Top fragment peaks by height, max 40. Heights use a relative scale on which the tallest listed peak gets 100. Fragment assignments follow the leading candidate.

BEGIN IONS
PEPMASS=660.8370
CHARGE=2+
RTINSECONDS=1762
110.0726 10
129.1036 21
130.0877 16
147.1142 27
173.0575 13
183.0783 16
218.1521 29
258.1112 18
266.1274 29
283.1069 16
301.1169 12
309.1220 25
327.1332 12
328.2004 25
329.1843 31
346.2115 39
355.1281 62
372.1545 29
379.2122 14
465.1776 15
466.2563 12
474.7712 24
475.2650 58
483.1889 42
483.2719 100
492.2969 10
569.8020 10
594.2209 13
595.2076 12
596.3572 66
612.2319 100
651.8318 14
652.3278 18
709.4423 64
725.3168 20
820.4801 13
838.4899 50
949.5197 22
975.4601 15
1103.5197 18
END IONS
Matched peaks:
y1 +K	147.1142
y2 +A	218.1521
y3 +Q	346.2115
y4 +H	483.2719
y5 +L	596.3572
y6 +L	709.4423
y7 +E	838.4899
y10^2+ +GDQ	569.8020
b2 +[Gln->pyro-Glu]-QA	183.0783
b4 +GD	355.1281
b5 +Q	483.1889
b6 +E	612.2319
b7 +L	725.3168
b9 +LH	975.4601
b10 +Q	1103.5197
y1-18	129.1036
y1-17	130.0877
y3-18	328.2004
y3-17	329.1843
y7-18	820.4801
y8-17	949.5197
y8-18^2+	474.7712
y8-17^2+	475.2650
b5-18	465.1776
b6-18	594.2209
b6-17	595.2076
a4	327.1332
parent-18^2+	651.8318
parent-17^2+	652.3278
int. GD	173.0575
int. QE	258.1112
int. HQ	266.1274
int. GDQ	301.1169
int. AGDQ	372.1545
int. LHQ	379.2122
int. LLHQ	492.2969
immonium H	110.0726
Peptide candidates: {"[Gln->pyro-Glu]-QAGDQELLHQAK": 0.99}
PTMs: cyclisation to pyroglutamate on the N-terminus | Elemental formula: C56H89N17O20 | Theoretical neutral mass: 1319.6470 Da | Mass error: +9.4 ppm | Matched intensity: 95% | Cleavages seen: 9 of 11 | Source protein: Synapse-associated protein 1 (SYAP1, Q96A49) | Organism: Homo sapiens | Measured neutral mass: 1319.659 Da | Residues the ladder does not order: Q1-A2, G3-D4

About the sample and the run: The sample originates from Homo sapiens. Which fragmentation method? HCD.